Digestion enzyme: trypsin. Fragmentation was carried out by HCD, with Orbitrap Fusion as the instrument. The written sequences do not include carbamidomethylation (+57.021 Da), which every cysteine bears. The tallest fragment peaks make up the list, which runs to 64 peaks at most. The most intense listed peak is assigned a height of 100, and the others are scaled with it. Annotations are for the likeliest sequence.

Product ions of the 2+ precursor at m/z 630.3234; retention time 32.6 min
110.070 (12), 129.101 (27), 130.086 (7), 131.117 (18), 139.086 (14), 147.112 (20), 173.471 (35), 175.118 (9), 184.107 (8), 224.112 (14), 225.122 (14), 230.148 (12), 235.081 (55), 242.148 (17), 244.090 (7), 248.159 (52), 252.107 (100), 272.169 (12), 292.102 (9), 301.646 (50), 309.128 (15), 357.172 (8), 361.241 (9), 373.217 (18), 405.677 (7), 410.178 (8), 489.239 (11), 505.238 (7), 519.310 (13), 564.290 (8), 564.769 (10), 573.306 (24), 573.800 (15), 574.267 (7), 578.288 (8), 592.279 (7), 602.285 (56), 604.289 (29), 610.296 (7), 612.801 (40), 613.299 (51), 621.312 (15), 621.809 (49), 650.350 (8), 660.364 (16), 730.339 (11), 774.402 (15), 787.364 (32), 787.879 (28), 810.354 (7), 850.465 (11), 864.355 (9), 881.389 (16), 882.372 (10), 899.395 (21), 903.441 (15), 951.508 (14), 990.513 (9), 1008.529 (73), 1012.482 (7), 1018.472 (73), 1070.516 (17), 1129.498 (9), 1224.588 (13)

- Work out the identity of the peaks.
  252.107 is b(2), 1008.529 is y(10), 235.081 is b(2)-NH3, 248.159 is y(2), 621.809 is parent-NH3++, 129.101 is y(1)-H2O, 899.395 is b(9), 147.112 is y(1), 881.389 is b(9)-H2O, 621.312 is parent-H2O++, 309.128 is b(3), 224.112 is a(2), 951.508 is y(9), 519.310 is y(5), 110.070 is imm(H), 230.148 is y(2)-H2O, 850.465 is y(8), 882.372 is b(9)-NH3, 292.102 is b(3)-NH3, 990.513 is y(10)-H2O, 361.241 is y(3), 410.178 is b(4), 650.350 is y(6), 564.290 is y(11)-H2O++, 810.354 is b(8)-H2O, 1012.482 is b(10), 610.296 is b(6), 130.086 is y(1)-NH3, 592.279 is b(6)-H2O, 405.677 is b(8)-H2O++

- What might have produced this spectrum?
  NHGTTVMSAITK
Reliability: high
Likely co-fragmented peptide: LQDENSSITPR/2 at m/z 630.32, with 175.118 is y(1), 242.148 is b(2), 272.169 is y(2), 357.172 is b(3), 373.217 is y(3), 660.364 is y(6), 774.402 is y(7), 903.441 is y(8), 1018.472 is y(9)